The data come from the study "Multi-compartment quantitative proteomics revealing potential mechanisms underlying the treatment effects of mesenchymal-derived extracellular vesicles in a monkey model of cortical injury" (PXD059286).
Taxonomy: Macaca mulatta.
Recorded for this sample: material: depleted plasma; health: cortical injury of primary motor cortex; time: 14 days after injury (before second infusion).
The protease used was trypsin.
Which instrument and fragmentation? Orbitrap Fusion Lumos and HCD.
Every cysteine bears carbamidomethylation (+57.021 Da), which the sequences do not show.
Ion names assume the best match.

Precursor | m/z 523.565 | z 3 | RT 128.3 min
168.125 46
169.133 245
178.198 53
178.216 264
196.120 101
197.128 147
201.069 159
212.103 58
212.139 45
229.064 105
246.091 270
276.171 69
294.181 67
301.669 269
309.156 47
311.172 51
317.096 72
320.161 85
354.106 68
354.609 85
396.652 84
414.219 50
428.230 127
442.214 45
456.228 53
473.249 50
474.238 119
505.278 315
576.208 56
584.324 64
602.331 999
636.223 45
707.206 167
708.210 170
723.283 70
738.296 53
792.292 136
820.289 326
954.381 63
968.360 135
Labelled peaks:
294.181,y2
505.278,y4
602.331,y5
301.669,y5(2+)
246.091,b2
442.214,b4
707.206,b6
820.289,b7
276.171,y2-H2O
229.064,b2-NH3
414.219,a4
792.292,a7
169.133,internal-PV-CO
197.128,internal-PV
212.103,internal-NP
309.156,internal-PPN
311.172,internal-NPV
456.228,internal-FPPN
Peptide call: MNPVPDLFPPNFK with an iron(III) ion in place of three protons (+52.911 Da) (unlocalised)
Posterior probability: 90%
Precursor neutral mass: 1567.673 Da